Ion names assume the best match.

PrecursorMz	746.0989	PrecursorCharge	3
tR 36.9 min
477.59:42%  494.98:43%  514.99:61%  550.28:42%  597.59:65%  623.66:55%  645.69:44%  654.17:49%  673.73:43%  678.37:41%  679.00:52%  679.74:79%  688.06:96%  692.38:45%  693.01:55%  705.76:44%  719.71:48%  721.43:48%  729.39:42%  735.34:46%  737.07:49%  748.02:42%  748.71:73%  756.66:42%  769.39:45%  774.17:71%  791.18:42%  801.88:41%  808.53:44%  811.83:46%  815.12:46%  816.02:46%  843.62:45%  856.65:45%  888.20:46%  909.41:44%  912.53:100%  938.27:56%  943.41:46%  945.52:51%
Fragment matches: 678.37 [y12²⁺]; 729.39 [y7]; 912.53 [y16²⁺]
Suggested sequence: AEVINIIKREDLLNNVARVG, probability 0.60 / other, probability 0.40

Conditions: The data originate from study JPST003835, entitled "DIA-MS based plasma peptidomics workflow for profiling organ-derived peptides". The sample was sourced from Mus musculus. Experimental condition: material: liver; extract: endogenous peptide extract. Take into account that no protease digestion was applied to these peptides. Recorded on timsTOF HT.